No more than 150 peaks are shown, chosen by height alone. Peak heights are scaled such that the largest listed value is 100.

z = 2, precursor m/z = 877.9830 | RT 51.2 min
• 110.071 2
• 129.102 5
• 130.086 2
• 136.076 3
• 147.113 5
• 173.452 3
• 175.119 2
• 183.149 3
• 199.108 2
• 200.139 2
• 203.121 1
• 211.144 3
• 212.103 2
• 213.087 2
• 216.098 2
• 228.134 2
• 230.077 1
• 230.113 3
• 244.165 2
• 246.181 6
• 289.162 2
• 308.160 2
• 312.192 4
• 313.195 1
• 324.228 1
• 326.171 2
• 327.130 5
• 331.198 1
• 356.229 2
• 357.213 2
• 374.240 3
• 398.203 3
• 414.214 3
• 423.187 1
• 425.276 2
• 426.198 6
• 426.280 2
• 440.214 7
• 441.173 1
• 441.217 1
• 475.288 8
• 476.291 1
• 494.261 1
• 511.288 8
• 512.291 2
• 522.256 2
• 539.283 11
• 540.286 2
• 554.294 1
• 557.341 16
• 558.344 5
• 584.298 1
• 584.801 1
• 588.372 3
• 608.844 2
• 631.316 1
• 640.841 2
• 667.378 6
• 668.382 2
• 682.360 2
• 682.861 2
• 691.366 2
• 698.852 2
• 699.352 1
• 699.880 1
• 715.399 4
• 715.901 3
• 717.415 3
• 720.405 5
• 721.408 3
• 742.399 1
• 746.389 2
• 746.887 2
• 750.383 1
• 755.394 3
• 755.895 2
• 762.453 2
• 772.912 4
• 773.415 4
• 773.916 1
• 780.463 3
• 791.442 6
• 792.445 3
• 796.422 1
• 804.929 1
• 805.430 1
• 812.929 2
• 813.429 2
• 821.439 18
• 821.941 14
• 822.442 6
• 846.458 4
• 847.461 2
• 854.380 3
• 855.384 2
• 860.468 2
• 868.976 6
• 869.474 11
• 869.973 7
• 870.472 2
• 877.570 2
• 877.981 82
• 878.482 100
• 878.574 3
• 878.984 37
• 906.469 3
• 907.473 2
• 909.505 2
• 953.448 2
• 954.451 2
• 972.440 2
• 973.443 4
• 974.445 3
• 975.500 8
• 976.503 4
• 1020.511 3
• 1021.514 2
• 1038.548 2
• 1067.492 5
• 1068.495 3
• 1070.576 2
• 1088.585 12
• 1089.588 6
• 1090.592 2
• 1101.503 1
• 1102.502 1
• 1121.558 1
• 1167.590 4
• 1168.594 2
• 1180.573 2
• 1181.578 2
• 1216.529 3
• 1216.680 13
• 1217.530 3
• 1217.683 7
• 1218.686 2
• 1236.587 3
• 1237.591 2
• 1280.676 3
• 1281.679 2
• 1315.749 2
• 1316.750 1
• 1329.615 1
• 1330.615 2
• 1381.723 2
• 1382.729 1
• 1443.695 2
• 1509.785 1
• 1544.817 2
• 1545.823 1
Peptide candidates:
1. LPDNVKLEEEITQVK (very high, 99%)
Calculated mass: 1753.9462 Da; Mass error: +3.0 ppm; Observed mass: 1753.951 Da; Order not shown by the fragments: none
Explained peaks: 147.113 [y1+], 246.181 [y2+], 374.240 [y3+], 475.288 [y4+], 588.372 [y5+], 717.415 [y6+], 846.458 [y7+], 975.500 [y8+], 1088.585 [y9+], 1216.680 [y10+], 608.844 [y10++], 1315.749 [y11+], 715.399 [y12++], 1544.817 [y13+], 772.912 [y13++], 821.439 [y14++], 211.144 [b2+], 326.171 [b3+], 440.214 [b4+], 539.283 [b5+], 667.378 [b6+], 780.463 [b7+], 909.505 [b8+], 1038.548 [b9+], 1167.590 [b10+], 584.298 [b10++], 1280.676 [b11+], 640.841 [b11++], 1381.723 [b12+], 691.366 [b12++], 1509.785 [b13+], 755.394 [b13++], 804.929 [b14++], 129.102 [y1-H2O+], 130.086 [y1-NH3+], 356.229 [y3-H2O+], 357.213 [y3-NH3+], 1070.576 [y9-H2O+], 812.929 [y14-NH3++], 308.160 [b3-H2O+], 423.187 [b4-NH3+], 522.256 [b5-NH3+], 762.453 [b7-H2O+], 682.360 [b12-H2O++], 746.389 [b13-H2O++], 746.887 [b13-NH3++], 796.422 [b14-NH3++], 183.149 [a2+], 511.288 [a5+], 868.976 [prec-H2O++], 869.474 [prec-NH3++], 877.981 [prec++], 200.139 [QV-CO internal], 212.103 [TQ-H2O internal], 213.087 [PD internal], 228.134 [QV internal], 230.077 [DN internal], 230.113 [TQ internal], 327.130 [PDN internal], 426.198 [PDNV internal], 554.294 [PDNVK internal], 441.217 [b4+ iso1], 476.291 [y4+ iso1], 512.291 [a5+ iso1], 540.286 [b5+ iso1], 584.801 [b10++ iso1], 668.382 [b6+ iso1], 682.861 [b12-H2O++ iso1], 715.901 [y12++ iso1], 755.895 [b13++ iso1], 773.415 [y13++ iso1], 773.916 [y13++ iso2], 805.430 [b14++ iso1], 813.429 [y14-NH3++ iso1], 821.941 [y14++ iso1], 822.442 [y14++ iso2], 847.461 [y7+ iso1], 869.973 [prec-NH3++ iso1], 870.472 [prec-NH3++ iso2], 878.482 [prec++ iso1], 878.984 [prec++ iso2], 976.503 [y8+ iso1], 1089.588 [y9+ iso1], 1090.592 [y9+ iso2], 1168.594 [b10+ iso1], 1217.683 [y10+ iso1], 1218.686 [y10+ iso2], 1281.679 [b11+ iso1], 1316.750 [y11+ iso1], 1382.729 [b12+ iso1], 1545.823 [y13+ iso1]
Probable co-eluting peptide: TPILIDQPEDNLDNR/2 at m/z 876.94, with 175.119 [y1+], 199.108 [b2+], 289.162 [y2+], 312.192 [b3+], 425.276 [b4+], 631.316 [y5+], 972.440 [y8+]

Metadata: Species in the dataset: Sulfurospirillum multivorans and Sulfurospirillum cavolei NBRC 109482. Experimental condition: material: cells; extract: crude extract, short SDS gel cleanup. The peptides come from proteins digested with trypsin. Data were collected with HCD fragmentation on Orbitrap Fusion.